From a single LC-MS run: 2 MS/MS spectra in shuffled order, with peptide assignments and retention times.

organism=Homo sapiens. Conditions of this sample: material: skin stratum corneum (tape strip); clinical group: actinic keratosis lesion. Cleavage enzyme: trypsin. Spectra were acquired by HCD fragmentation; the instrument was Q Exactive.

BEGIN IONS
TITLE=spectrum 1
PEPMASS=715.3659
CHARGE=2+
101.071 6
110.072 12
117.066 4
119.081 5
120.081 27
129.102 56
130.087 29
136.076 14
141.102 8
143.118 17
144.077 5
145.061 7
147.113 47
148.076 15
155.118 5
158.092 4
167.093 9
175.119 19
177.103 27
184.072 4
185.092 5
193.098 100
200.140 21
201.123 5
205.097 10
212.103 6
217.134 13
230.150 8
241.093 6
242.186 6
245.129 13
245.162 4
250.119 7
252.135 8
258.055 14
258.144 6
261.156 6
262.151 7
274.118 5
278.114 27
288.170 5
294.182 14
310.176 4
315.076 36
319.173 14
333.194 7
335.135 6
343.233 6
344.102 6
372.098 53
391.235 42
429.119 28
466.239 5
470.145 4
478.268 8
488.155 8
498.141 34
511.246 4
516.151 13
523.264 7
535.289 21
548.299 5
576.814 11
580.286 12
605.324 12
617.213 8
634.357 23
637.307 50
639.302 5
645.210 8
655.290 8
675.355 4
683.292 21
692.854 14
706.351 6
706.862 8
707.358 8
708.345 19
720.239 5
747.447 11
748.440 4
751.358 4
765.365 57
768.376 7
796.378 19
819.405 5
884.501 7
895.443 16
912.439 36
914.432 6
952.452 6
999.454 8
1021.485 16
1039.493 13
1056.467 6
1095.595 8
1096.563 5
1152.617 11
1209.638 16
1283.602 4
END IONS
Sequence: (cam)-YGGPNHIVGSPFK
Conf.: probable, 85%
Assignments: imm(H) at 110.072, GS-CO internal at 117.066, imm(F) at 120.081, y1-H2O at 129.102, y1-NH3 at 130.087, imm(Y) at 136.076, GS internal at 145.061, y1 at 147.113, SP internal at 185.092, a1 at 193.098, PN internal at 212.103, PF-CO internal at 217.134, PF internal at 245.129, a2 at 250.119, b2 at 278.114, y2 at 294.182, b3 at 335.135, y3 at 391.235, y4 at 478.268, b10-H2O²⁺ at 511.246, y5 at 535.289, y10²⁺ at 548.299, y11²⁺ at 576.814, y12²⁺ at 605.324, y6 at 634.357, b6 at 683.292, y7 at 747.447, a7 at 768.376, b7 at 796.378, y8 at 884.501, b8 at 895.443, b10-H2O at 1021.485, b10 at 1039.493, y10 at 1095.595, y11 at 1152.617, y12 at 1209.638
RT: 79.8 min

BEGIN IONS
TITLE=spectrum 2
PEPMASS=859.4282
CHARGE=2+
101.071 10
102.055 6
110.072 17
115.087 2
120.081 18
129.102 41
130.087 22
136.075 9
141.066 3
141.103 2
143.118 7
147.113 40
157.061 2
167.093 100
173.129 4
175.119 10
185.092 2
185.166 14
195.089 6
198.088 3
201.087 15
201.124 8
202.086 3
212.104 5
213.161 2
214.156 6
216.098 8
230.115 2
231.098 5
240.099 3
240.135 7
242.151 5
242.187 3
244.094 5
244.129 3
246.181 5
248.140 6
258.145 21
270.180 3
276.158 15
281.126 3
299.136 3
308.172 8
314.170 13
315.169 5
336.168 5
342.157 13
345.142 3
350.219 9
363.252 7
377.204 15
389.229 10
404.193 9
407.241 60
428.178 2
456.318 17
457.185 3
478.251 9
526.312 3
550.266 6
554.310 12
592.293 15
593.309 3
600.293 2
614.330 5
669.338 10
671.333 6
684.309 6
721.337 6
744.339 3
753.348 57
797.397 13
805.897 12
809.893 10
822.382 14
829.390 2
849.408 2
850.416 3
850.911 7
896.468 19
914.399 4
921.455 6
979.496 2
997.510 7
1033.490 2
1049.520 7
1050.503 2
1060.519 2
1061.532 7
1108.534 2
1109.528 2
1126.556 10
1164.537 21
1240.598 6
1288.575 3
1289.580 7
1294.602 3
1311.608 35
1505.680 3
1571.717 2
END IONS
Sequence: VLH(cam)FDQVTENTTEK
Conf.: probable, 90%
Assignments: imm(Q) at 101.071, imm(E) at 102.055, imm(H) at 110.072, imm(F) at 120.081, y1-H2O at 129.102, y1-NH3 at 130.087, y1 at 147.113, VT-CO internal at 173.129, a2 at 185.166, NT-H2O internal at 198.088, VT internal at 201.124, b2 at 213.161, NT internal at 216.098, TE internal at 231.098, DQ internal at 244.094, y2-H2O at 258.145, y2 at 276.158, LH(cam) internal at 308.172, H(cam)F internal at 342.157, TEN internal at 345.142, y3 at 377.204, b3-H2O at 389.229, b3 at 407.241, H(cam)FD internal at 457.185, y4 at 478.251, a4 at 526.312, b4 at 554.310, y5 at 592.293, b5 at 669.338, b11²⁺ at 671.333, y6 at 721.337, y12-H2O²⁺ at 744.339, y12²⁺ at 753.348, b6 at 797.397, y13²⁺ at 809.893, y7 at 822.382, prec-H2O²⁺ at 850.416, prec-NH3²⁺ at 850.911, b7 at 896.468, y8 at 921.455, b8-H2O at 979.496, b8 at 997.510, y9 at 1049.520, b9-H2O at 1108.534, b9-NH3 at 1109.528, b9 at 1126.556, y10 at 1164.537, b10 at 1240.598, y11 at 1311.608, y12 at 1505.680, b13 at 1571.717
RT: 76.0 min